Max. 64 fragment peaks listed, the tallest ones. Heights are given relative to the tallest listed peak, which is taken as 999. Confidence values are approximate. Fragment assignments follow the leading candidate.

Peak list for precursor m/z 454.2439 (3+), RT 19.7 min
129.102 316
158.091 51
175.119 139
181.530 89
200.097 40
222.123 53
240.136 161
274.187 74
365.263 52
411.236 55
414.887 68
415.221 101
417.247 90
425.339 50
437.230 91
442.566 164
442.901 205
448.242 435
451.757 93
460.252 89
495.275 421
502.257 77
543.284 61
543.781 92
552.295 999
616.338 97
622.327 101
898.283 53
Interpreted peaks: 175.119 y1 +R, 417.247 y3 +IE, 451.757 y7++, 495.275 y8++ +S, 552.295 y9++ +N, 616.338 y10++ +K, 158.091 y1-NH3, 543.284 y9-H2O++, 543.781 y9-NH3++, 240.136 b2-H2O, 448.242 p-H2O+++
Peptide call: EKNSLRSEIER
P(correct): 99%
Molecular formula: C55H97N19O21
Theoretical neutral mass: 1359.7106 Da
Precursor mass error: -0.6 ppm
Matched intensity: 61%
Bonds covered: 6 of 10
Protein's organism: Homo sapiens

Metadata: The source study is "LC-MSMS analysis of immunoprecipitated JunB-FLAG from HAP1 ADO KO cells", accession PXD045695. Species sampled: Homo sapiens. Conditions of this sample: strain: HAP1; material: cells; genotype: ADO knockout, transfected with JUNB-FLAG plasmid; health: chronic myelogenous leukemia derived cell line; treatment: non-targeting control siRNA; dose: 25 nM siRNA; medium: IMDM; extract: JUNB-FLAG immunoprecipitation (Flag-Trap), Arg-C digest. Fragmentation: HCD; instrument: Orbitrap Eclipse.